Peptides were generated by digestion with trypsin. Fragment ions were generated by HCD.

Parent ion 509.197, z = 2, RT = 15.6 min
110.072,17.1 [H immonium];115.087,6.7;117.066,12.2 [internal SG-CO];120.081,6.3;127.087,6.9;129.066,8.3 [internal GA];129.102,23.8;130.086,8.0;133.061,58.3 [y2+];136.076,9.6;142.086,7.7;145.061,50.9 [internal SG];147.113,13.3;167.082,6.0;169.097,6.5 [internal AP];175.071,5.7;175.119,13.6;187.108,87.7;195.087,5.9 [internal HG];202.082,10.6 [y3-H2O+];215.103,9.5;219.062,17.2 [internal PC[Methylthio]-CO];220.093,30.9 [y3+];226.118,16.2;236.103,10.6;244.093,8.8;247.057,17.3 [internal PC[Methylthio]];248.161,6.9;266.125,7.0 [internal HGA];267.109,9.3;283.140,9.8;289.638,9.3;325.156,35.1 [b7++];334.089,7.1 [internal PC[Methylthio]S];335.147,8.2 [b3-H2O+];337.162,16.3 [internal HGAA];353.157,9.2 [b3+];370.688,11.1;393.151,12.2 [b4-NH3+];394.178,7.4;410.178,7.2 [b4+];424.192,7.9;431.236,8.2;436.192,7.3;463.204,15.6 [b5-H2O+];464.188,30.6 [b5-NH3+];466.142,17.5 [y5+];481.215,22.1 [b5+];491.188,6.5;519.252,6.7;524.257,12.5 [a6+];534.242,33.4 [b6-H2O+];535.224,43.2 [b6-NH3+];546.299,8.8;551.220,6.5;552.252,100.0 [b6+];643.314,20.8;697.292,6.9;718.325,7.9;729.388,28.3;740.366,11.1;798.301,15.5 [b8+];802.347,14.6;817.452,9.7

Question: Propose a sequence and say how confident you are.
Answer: QSHGAAPC[Methylthio]SGG [very strong]

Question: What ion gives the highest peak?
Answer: The ion observed at m/z 552.252 is b6+. It represents the first 6 residues (QSHGAA), charge 1+.

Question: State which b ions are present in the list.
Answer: b3, b4, b5, b6, b7 and b8.